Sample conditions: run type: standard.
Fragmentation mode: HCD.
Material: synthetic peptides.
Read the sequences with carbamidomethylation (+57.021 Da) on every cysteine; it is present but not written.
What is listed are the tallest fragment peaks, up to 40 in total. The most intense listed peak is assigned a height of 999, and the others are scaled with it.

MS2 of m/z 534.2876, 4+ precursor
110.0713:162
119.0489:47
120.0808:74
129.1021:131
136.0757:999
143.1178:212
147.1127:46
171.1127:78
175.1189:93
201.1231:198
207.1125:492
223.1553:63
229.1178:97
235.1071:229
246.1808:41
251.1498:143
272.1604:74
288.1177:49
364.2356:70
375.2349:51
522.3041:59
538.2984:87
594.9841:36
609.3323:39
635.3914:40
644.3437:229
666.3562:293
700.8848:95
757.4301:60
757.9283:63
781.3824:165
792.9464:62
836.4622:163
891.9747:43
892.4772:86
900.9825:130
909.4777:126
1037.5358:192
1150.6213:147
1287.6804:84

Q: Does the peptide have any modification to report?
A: No modification to report.

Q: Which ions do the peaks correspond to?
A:
175.12: y1
375.23: y3
538.30: y4
609.33: y5
666.36: y6
781.38: y7
909.48: y8
1037.54: y9
1150.62: y10
1287.68: y11
644.34: y11++
700.88: y12++
757.43: y13++
792.95: y14++
836.46: y15++
900.98: y16++
235.11: b2
891.97: y16-H2O++
892.48: y16-NH3++
207.11: a2
143.12: int AV-CO
171.11: int AV
201.12: int TV
223.16: int LH-CO
229.12: int VE
251.15: int LH
272.16: int SAL
288.12: int ESA
364.24: int LLH
110.07: imm(H)
136.08: imm(Y)
757.93: y13++ 13C

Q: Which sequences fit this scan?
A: YAVESALLHLQKDGAYTVR
Estimated probability: 0.99

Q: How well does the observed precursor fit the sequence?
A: By calculation the m/z is 534.2877, which means an error of -0.3 ppm.

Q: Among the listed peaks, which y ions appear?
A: y1, y3, y4, y5, y6, y7, y8, y9, y10, y11, y12, y13, y14, y15 and y16.

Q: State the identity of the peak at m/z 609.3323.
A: The peak at m/z 609.3323 belongs to y5, i.e. the last 5 residues (AYTVR), charge 1+.